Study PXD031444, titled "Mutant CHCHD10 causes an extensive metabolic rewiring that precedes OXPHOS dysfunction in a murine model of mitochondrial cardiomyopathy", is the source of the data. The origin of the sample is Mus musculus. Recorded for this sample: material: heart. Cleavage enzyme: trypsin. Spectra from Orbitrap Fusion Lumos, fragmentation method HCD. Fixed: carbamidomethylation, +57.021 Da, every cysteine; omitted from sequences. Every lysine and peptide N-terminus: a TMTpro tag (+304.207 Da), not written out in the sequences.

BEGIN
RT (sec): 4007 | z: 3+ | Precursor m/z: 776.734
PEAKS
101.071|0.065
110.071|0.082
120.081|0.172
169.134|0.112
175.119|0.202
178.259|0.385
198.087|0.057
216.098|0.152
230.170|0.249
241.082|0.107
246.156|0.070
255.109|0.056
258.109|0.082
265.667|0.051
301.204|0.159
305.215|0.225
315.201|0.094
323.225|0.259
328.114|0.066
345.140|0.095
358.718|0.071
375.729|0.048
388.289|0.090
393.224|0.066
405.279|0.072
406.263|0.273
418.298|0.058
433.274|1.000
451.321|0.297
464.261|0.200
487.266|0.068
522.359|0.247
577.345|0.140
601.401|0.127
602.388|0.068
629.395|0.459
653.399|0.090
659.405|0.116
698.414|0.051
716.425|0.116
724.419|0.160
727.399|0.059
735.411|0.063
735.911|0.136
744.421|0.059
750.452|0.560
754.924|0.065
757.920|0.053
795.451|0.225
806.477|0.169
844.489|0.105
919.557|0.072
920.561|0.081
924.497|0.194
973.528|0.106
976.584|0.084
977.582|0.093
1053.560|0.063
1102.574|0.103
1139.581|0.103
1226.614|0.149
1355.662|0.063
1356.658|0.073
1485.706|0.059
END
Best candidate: QPVSQEESSQEAFIAFAR
Estimated confidence: 99%
Molecular formula: C96[13C]7H159N25[15N]2O34
Calculated mass: 2327.1718 Da
Matched intensity: 50%
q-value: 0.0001
Organism: Mus musculus
Observed mass: 2327.180 Da
Order taken from the database: P2-V3, S9-Q10
Fragment ions: y1 = 175.119 | y2 = 246.156 | y3 = 393.224 | y4 = 464.261 | y5 = 577.345 | y6 = 724.419 | y7 = 795.451 | y8 = 924.497 | y10 = 1139.581 | y11 = 1226.614 | y12 = 1355.662 | b1 = 433.274 | b3 = 629.395 | b4 = 716.425 | b5 = 844.489 | b6 = 973.528 | b7 = 1102.574 | b4-18 = 698.414 | a1 = 405.279 | a3 = 601.401 | SQ-18 internal = 198.087 | SQ internal = 216.098 | QE internal = 258.109 | SQE internal = 345.140 | imm(Q) = 101.071 | imm(F) = 120.081 | tag ion = 305.215 | y12 iso1 = 1356.658